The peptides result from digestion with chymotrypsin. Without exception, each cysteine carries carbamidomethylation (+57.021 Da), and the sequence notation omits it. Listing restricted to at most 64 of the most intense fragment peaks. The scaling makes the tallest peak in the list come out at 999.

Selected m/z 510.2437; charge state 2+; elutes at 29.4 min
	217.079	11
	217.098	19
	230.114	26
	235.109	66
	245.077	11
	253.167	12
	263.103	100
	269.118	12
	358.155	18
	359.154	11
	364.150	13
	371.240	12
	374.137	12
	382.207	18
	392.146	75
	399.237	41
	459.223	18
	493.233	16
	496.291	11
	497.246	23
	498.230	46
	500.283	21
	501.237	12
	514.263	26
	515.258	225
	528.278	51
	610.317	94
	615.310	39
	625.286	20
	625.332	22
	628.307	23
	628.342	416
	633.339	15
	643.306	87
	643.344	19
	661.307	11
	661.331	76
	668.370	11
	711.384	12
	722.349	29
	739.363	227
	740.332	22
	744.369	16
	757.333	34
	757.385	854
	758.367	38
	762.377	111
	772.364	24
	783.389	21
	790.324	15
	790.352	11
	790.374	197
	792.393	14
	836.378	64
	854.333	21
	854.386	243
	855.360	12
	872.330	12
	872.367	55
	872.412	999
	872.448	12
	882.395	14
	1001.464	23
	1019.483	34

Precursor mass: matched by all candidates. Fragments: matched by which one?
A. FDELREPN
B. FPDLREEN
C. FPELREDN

A: FDELREPN.

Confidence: secure, 99%
Peak annotations:
mz,ion
230.114,y2
235.109,a2
245.077,DE internal
263.103,b2
359.154,y3
364.150,a3
374.137,b3-H2O
392.146,b3
399.237,ELR internal
496.291,LREP internal
497.246,y4-H2O
498.230,y4-NH3
501.237,prec-H2O²⁺
514.263,DELR internal
515.258,y4
528.278,ELRE internal
628.342,y5
633.339,a5
661.331,b5
757.385,y6
762.377,a6
772.364,b6-H2O
790.374,b6
872.412,y7
1019.483,prec